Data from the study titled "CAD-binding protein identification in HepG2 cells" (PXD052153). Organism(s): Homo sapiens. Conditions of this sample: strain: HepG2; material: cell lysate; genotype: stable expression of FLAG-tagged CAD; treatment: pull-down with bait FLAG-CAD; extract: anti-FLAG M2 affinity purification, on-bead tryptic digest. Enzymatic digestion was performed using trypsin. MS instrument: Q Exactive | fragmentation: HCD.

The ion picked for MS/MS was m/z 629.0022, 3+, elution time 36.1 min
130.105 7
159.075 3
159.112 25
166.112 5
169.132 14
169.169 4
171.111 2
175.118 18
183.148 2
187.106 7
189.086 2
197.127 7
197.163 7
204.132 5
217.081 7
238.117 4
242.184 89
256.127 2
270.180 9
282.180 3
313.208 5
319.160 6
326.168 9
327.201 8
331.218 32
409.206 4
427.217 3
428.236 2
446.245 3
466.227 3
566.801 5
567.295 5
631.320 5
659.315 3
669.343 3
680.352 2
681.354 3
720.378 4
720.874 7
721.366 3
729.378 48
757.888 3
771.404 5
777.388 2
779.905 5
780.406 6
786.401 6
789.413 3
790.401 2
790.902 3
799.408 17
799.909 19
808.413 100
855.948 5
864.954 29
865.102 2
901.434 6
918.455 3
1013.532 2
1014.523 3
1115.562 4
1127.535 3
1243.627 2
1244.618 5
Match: (cam)-VLGTPVETIELTEDRR
Reliability: highly likely, 85%
Chemical formula: C80H137N23O29
Calculated monoisotopic mass: 1883.9953 Da
Precursor error: -5.6 ppm
Explained intensity: 81%
Cleavages seen: 11 of 15
Protein match: Multifunctional protein CAD (CAD, P27708)
Location: 501-516
Organism: Homo sapiens
Residues whose order the peaks leave open: P5-V6, T8-I9, L11-E13
Annotated peaks: 808.413 = y14++ | 242.184 = a2+ | 729.378 = y12++ | 331.218 = y2+ | 864.954 = y15++ | 799.909 = y14-NH3++ | 175.118 = y1+ | 799.408 = y14-H2O++ | 169.132 = internal PV-CO | 326.168 = internal PVE | 270.180 = b2+ | 327.201 = b3+ | 720.874 = y12-NH3++ | 197.127 = internal PV | 901.434 = y7-NH3+ | 780.406 = y13++ iso1 | 566.801 = y9++ | 779.905 = y13++ | 771.404 = y6-H2O+ | 166.112 = y2++ | 631.320 = y10++ | 313.208 = y2-H2O+ | 855.948 = b15++ | 1244.618 = y10-NH3+ | 238.117 = internal GTP-H2O | 1115.562 = y9-NH3+ | 720.378 = y12-H2O++ | 446.245 = y3+ | 659.315 = y5-NH3+ | 159.075 = internal GT | 669.343 = internal PVETIE | 789.413 = y6+ | 1014.523 = y8-NH3+ | 427.217 = internal TPVE | 918.455 = y7+ | 1013.532 = y8-H2O+ | 171.111 = internal LG | 1243.627 = y10-H2O+ | 428.236 = y3-H2O+ | 256.127 = internal GTP